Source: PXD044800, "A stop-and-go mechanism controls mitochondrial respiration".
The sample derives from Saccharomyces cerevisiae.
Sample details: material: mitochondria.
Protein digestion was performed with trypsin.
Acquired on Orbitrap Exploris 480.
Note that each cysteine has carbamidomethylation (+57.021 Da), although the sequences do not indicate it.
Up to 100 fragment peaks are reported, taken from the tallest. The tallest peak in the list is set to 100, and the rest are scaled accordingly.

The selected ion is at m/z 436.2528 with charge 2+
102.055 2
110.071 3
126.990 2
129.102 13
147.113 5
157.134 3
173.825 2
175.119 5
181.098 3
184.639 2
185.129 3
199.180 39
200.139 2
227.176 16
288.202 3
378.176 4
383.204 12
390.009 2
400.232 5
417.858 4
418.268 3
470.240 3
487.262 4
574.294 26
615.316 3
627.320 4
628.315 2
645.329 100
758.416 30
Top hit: ILASSPNR(+14.02)
Confidence: 30%
Close rivals: none found
Neutral mass: 870.491 Da
Assigned peaks:
m/z 157.134: internal LA-CO
m/z 185.129: internal LA
m/z 199.180: a2
m/z 227.176: b2
m/z 383.204: y3-NH3
m/z 400.232: y3
m/z 470.240: y4-NH3
m/z 487.262: y4
m/z 574.294: y5
m/z 627.320: y6-H2O
m/z 645.329: y6
m/z 758.416: y7